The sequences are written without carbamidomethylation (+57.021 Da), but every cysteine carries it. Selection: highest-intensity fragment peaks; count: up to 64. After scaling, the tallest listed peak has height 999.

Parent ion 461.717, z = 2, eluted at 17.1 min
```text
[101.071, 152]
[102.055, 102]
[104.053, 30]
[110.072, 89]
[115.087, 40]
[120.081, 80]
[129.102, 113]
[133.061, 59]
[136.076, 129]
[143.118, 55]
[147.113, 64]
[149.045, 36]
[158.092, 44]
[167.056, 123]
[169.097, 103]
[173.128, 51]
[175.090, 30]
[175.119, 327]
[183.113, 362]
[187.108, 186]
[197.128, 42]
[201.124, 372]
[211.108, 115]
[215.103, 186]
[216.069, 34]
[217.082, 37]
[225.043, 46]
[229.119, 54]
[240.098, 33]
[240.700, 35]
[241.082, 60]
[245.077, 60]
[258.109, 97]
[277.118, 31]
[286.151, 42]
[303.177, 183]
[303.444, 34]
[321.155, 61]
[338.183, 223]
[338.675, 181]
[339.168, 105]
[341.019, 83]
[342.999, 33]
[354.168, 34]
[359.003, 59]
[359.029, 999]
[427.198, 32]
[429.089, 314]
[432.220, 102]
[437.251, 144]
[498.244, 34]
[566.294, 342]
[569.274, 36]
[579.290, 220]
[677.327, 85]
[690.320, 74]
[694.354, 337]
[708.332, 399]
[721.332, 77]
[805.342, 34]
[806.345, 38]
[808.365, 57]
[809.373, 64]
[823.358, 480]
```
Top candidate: VDEFEQR (0.99)
Monoisotopic mass: 921.4192 Da | Share of listed intensity explained: 32% | Organism: Mycobacterium tuberculosis | Measured neutral mass: 921.419 Da | Residues whose order the peaks leave open: none
Matched peaks:
y1+ 175.119
y2+ 303.177
y3+ 432.220
y4+ 579.290
y5+ 708.332
y6+ 823.358
b2+ 215.103
y1-NH3+ 158.092
y2-NH3+ 286.151
y5-H2O+ 690.320
y6-H2O+ 805.342
a2+ 187.108
Q immonium 101.071
E immonium 102.055
F immonium 120.081

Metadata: Species listed for the study: Homo sapiens and Mycobacterium tuberculosis H37Rv. Experimental condition: material: exhaled breath condensate; extract: total protein, trypsin digest. For digestion, trypsin was used. Instrument of acquisition: Q Exactive HF-X.